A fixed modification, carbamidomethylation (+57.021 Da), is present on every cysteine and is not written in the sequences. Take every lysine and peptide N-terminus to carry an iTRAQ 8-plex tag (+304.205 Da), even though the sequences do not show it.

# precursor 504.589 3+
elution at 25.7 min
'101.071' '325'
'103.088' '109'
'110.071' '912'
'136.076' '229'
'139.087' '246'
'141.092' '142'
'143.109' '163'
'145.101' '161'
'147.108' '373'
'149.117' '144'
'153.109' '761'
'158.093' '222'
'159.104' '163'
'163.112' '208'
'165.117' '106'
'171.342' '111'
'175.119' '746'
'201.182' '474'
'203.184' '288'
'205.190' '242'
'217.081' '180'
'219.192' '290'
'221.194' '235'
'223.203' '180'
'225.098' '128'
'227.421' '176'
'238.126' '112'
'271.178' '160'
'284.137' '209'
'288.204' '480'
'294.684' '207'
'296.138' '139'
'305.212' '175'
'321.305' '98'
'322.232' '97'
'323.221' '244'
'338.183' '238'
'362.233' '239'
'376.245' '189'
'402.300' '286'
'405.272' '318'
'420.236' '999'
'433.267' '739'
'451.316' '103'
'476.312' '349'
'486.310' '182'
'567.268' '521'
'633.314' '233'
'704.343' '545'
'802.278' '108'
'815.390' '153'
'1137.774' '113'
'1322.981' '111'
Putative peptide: DM[Oxidation]LQAASHYR
Estimated confidence: 99%
Mods: oxidation on M2 | Molecular formula: C57[13C]7H102N19[15N]O20S | Calculated monoisotopic mass: 1510.7505 Da | Bonds covered: 7 of 9 | Observed mass: 1510.745 Da | Residues whose order the peaks leave open: L3-Q4, A6-S7
Matched peaks: Imm-Q (101.071), Imm-H (110.071), Imm-Y (136.076), y1-NH3 (158.093), y1 (175.119), y3^2 (238.126), int ASH (296.138), tag ion (305.212), y2 (338.183), b1 (420.236), b2 (567.268), y5 (633.314), y6 (704.343), y7-NH3 (815.390)

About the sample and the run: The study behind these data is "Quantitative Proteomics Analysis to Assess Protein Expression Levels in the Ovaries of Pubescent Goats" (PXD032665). The origin of the sample is Capra hircus. The sample: strain: Anhui white goat; material: ovary; itraq mix: prepubertal and pubertal ovaries. Digestion was done with trypsin. Mass spectrometer used: Q Exactive HF.